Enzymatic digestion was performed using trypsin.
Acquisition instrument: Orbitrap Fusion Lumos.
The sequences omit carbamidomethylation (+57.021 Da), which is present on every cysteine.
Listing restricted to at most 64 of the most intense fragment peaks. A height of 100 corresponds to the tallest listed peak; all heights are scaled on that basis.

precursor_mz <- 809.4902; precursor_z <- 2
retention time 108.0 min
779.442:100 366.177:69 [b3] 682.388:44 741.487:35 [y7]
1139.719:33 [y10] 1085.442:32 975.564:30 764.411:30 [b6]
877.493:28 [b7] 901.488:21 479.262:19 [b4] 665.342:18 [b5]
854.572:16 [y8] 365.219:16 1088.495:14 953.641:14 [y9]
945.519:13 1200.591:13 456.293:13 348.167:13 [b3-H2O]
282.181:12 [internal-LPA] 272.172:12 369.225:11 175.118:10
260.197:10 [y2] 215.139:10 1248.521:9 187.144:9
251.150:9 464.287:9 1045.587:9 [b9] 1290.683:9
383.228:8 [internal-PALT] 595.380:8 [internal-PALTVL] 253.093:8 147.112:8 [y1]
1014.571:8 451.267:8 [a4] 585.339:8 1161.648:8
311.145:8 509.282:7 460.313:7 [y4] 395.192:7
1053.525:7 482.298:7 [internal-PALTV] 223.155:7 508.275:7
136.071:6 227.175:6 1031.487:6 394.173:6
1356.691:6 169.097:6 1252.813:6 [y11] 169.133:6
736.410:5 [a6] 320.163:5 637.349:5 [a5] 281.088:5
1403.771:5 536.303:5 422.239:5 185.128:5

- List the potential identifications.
  IDHLWVLPALTVLK (confidence 0.99)
Apparently also in the isolation window: FAPPLNLCDCDFPVPPEAIPR/3 at m/z 809.06, with y1 (175.118), y2 (272.172), y4 (456.293), y5 (585.339), y6 (682.388), y7 (779.442), y9 (975.564)